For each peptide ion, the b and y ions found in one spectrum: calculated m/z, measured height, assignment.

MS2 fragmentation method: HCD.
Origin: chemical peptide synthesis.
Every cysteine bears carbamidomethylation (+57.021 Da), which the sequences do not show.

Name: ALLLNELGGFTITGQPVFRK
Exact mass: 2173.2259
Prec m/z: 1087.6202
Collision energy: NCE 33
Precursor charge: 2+
m/z  intensidad  asignación
147.11  4.6  y1
185.13  36.5  b2
298.21  77.0  b3
303.21  8.5  y2
411.30  8.4  b4
450.28  15.2  y3
525.34  3.9  b5
646.40  61.6  y5
654.38  31.8  b6
774.46  3.6  y6
825.45  2.5  y15^2+
831.48  31.9  y7
882.48  4.8  y16^2+
932.53  49.6  y8
939.02  12.1  y17^2+
995.56  10.6  y18^2+
1045.62  22.6  y9
1129.63  4.2  b11
1146.66  37.9  y10
1293.73  19.0  y11
1350.75  35.7  y12
1407.77  100.0  y13
1520.86  32.8  y14
1649.90  9.2  y15
1763.94  9.2  y16
END

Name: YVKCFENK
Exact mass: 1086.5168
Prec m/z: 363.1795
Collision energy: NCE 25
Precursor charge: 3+
m/z  intensidad  asignación
147.11  14.0  y1
261.16  28.5  y2
263.14  7.4  b2
269.14  1.6  y4^2+
276.14  1.3  b4^2+
349.15  1.3  y5^2+
390.20  9.8  y3
391.23  3.4  b3
413.20  100.0  y6^2+
462.73  93.7  y7^2+
537.27  17.8  y4
551.26  4.2  b4
697.30  81.0  y5
825.39  9.0  y6
827.38  2.0  b6
END

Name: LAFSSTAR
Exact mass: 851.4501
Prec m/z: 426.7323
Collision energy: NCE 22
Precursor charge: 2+
m/z  intensidad  asignación
175.12  0.8  y1
185.13  38.0  b2
246.16  0.7  y2
332.20  4.1  b3
334.67  19.9  y6^2+
347.20  2.6  y3
370.19  0.8  y7^2+
419.23  2.0  b4
434.24  16.1  y4
506.26  0.2  b5
521.27  36.7  y5
668.34  100.0  y6
739.37  26.9  y7
END

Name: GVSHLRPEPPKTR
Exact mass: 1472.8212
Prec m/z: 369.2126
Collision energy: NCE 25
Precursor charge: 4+
m/z  intensidad  asignación
157.10  5.6  b2
175.12  4.2  y1
276.17  2.0  y2
299.69  10.9  y5^2+
365.22  4.2  y9^3+
410.91  10.7  y10^3+
433.91  5.6  b12^3+
438.74  6.6  b8^2+
439.92  100.0  y11^3+
501.31  3.4  y4
547.33  11.6  y9^2+
598.37  2.4  y5
END

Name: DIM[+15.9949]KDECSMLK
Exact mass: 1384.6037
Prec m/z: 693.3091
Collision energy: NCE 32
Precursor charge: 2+
m/z  intensidad  asignación
147.11  47.0  y1
229.12  52.2  b2
260.20  34.3  y2
376.15  14.5  b3
478.27  11.6  y4
498.19  4.7  b8^2+
505.74  22.7  y8^2+
579.25  95.4  y9^2+
619.28  4.7  b5
635.80  28.4  y10^2+
638.30  19.0  y5
767.34  27.3  y6
882.37  100.0  y7
908.35  4.3  b7
995.38  6.9  b8
1010.46  78.5  y8
1126.42  13.7  b9
1157.50  31.0  y9
END

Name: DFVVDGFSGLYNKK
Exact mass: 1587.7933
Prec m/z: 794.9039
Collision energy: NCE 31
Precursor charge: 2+
m/z  intensidad  asignación
147.11  15.3  y1
263.10  100.0  b2
275.21  5.1  y2
362.17  62.5  b3
389.25  9.5  y3
461.24  7.3  b4
507.27  7.7  y9^2+
552.31  14.4  y4
564.79  4.7  y10^2+
576.27  5.1  b5
614.32  18.6  y11^2+
663.86  14.6  y12^2+
722.42  9.2  y6
737.39  4.0  y13^2+
809.45  20.8  y7
956.52  7.5  y8
1013.54  35.7  y9
1128.57  55.4  y10
1227.64  37.6  y11
1326.71  8.2  y12
END

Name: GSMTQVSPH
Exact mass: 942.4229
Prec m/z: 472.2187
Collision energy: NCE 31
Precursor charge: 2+
m/z  intensidad  asignación
145.06  10.5  b2
156.08  62.6  y1
253.13  100.0  y2
276.10  3.9  b3
284.15  2.0  y5^2+
334.67  7.4  y6^2+
340.16  35.9  y3
377.15  8.8  b4
400.19  2.3  y7^2+
439.23  38.3  y4
505.21  1.1  b5
567.29  18.1  y5
604.28  0.7  b6
668.34  45.3  y6
799.38  7.0  y7
END

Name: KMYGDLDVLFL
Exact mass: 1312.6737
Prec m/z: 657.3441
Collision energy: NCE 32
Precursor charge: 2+
m/z  intensidad  asignación
132.10  20.8  y1
279.17  83.0  y2
412.19  3.4  b7^2+
423.21  3.7  b3
461.72  3.3  b8^2+
595.25  7.8  b5
708.34  12.8  b6
823.37  56.5  b7
922.43  98.4  b8
1035.52  100.0  b9
1182.59  12.2  b10
END

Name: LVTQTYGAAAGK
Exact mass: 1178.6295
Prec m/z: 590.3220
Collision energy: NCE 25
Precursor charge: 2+
m/z  intensidad  asignación
147.11  8.9  y1
204.13  11.0  y2
213.16  62.2  b2
275.17  8.4  y3
314.21  13.7  b3
346.21  6.2  y4
417.25  3.2  y5
433.72  4.1  y9^2+
442.27  4.3  b4
474.27  24.7  y6
484.25  62.5  y10^2+
637.33  35.9  y7
738.38  67.4  y8
866.44  23.5  y9
967.48  100.0  y10
END

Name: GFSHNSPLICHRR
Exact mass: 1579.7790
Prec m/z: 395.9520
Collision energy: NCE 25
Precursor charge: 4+
m/z  intensidad  asignación
175.12  5.0  y1
205.10  7.1  b2
314.66  2.2  y4^2+
317.85  14.6  y7^3+
364.16  1.3  b7^2+
371.20  34.6  y5^2+
427.74  26.1  y6^2+
430.56  20.0  y10^3+
459.57  100.0  y11^3+
476.27  59.2  y7^2+
508.59  5.9  y12^3+
519.78  18.0  y8^2+
576.81  63.8  y9^2+
628.31  1.7  y4
630.26  2.2  b6
END

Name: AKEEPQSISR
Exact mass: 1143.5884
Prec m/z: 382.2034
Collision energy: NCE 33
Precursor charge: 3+
m/z  intensidad  asignación
175.12  77.4  y1
200.14  22.6  b2
262.15  53.6  y2
329.18  10.8  b3
375.24  27.9  y3
458.22  34.5  b4
462.27  100.0  y4
555.28  16.9  b5
END

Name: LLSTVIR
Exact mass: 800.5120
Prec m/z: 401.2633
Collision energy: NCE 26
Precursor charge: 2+
m/z  intensidad  asignación
175.12  3.9  y1
227.18  13.6  b2
288.20  1.8  y2
314.21  0.9  b3
344.72  0.4  y6^2+
387.27  3.5  y3
488.32  7.2  y4
575.35  100.0  y5
688.44  16.5  y6
END

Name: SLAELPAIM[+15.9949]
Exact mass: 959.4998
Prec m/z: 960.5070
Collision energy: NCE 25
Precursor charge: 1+
m/z  intensidad  asignación
166.05  0.5  y1
201.12  0.6  b2
272.16  1.2  b3
279.14  4.3  y2
350.17  0.7  y3
401.20  7.9  b4
447.23  100.0  y4
514.29  8.3  b5
560.31  8.5  y5
611.34  1.9  b6
682.38  8.8  b7
689.35  0.9  y6
760.39  0.9  y7
795.46  8.3  b8
END